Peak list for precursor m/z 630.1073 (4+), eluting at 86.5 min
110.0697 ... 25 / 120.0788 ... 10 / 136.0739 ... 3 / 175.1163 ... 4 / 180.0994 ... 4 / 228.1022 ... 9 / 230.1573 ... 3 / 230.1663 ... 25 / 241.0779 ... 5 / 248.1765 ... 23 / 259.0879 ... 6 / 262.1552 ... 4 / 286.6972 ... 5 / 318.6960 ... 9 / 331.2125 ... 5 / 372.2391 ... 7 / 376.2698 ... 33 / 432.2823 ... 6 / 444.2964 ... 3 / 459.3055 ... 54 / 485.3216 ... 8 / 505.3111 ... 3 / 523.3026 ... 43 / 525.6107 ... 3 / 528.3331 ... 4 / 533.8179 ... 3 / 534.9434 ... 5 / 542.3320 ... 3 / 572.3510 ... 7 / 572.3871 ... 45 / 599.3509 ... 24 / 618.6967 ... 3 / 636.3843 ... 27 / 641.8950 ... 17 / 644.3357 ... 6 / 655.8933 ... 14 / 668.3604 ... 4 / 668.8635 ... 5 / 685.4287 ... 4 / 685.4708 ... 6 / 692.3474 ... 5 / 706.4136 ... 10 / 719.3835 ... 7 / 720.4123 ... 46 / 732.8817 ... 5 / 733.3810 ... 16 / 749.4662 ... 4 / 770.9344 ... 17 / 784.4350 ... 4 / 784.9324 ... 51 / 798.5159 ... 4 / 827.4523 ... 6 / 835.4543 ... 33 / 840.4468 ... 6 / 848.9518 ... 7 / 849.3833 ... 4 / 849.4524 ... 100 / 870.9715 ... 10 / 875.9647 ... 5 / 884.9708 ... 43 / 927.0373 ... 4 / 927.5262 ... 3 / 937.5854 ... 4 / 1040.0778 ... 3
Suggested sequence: [TMT6plex]-TLQILRENLEEEAIIM[Oxidation]K[TMT6plex]
Assignment confidence: 0.99
Next best: nothing close
Modified residues: a TMT 6/10/11-plex tag on the N-terminus, oxidation on M16 and a TMT 6/10/11-plex tag on K17
Precursor error: -11.5 ppm
Backbone bonds with an ion: 15 of 16
From protein: NADH dehydrogenase [ubiquinone] 1 alpha subcomplex subunit 13 (Ndufa13, Q9ERS2)
Position in protein: 83-99
Precursor neutral mass: 2516.400 Da
Identified fragments:
* 230.16 = y(2)-64(2+)
* 230.17 = cleaved tag
* 241.08 = internal EE-18
* 259.09 = internal EE
* 262.16 = y(2)(2+)
* 286.70 = y(3)-64(2+)
* 318.70 = y(3)(2+)
* 331.21 = b(1)
* 376.27 = y(1)
* 444.30 = b(2)
* 459.31 = y(2)-64
* 523.30 = y(2)
* 533.82 = b(7)-17(2+)
* 542.33 = b(7)(2+)
* 572.35 = b(3)
* 572.39 = y(3)-64
* 599.35 = b(8)(2+)
* 636.38 = y(3)
* 655.89 = b(9)(2+)
* 685.43 = b(4)
* 685.47 = y(4)-64
* 720.41 = b(10)(2+)
* 749.47 = y(4)
* 784.93 = b(11)(2+)
* 798.52 = b(5)
* 840.45 = b(12)-18(2+)
* 849.45 = b(12)(2+)
* 875.96 = b(13)-18(2+)
* 884.97 = b(13)(2+)
* 937.59 = b(6)-17

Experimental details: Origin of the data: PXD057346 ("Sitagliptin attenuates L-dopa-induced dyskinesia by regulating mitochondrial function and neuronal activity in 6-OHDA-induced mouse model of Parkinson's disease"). Sample: Mus musculus. Sample conditions: run type: fraction series; material: striatum; mixed conditions: vehicle + L-dopa and sitagliptin + L-dopa; fraction: fraction 03. Cleaved with trypsin. Instrument and fragmentation method: Orbitrap Exploris 240, HCD.